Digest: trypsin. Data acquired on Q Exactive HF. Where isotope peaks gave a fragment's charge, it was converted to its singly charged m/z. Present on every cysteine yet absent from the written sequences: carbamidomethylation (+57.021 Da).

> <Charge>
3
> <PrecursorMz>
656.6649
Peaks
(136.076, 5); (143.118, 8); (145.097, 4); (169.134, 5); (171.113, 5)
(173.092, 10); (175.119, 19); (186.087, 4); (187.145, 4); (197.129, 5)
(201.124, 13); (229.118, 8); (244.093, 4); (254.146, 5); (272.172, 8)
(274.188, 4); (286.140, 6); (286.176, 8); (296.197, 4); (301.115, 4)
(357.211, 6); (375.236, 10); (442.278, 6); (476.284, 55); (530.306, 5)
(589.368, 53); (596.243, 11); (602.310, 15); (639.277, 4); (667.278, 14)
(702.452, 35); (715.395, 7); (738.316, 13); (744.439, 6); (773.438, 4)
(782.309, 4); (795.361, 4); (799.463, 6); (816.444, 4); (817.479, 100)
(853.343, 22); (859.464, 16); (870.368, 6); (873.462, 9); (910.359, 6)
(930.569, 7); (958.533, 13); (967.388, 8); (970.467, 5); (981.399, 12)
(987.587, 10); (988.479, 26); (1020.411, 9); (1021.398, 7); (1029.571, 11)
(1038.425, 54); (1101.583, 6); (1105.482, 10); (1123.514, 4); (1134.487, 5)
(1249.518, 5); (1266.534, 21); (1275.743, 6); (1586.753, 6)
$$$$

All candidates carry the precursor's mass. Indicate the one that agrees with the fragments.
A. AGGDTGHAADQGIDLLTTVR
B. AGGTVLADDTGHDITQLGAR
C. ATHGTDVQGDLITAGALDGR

The answer is A. The counts of b and y ions that match are 18 for A, 3 for B and 4 for C.

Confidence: 0.99
Ion assignments:
175.119: y1 +R
274.188: y2 +V
375.236: y3 +T
476.284: y4 +T
589.368: y5 +L
702.452: y6 +L
817.479: y7 +D
930.569: y8 +I
987.587: y9 +G
186.087: b3 +AGG
301.115: b4 +D
596.243: b7 +TGH
667.278: b8 +A
738.316: b9 +A
853.343: b10 +D
981.399: b11 +Q
1038.425: b12 +G
1266.534: b14 +ID
799.463: y7-H2O
1020.411: b12-H2O
1021.398: b12-NH3
1134.487: b13-NH3
1249.518: b14-NH3
143.118: internal-GI-CO
171.113: internal-GI
201.124: internal-TV
229.118: internal-ID
244.093: internal-DQ
286.140: internal-GID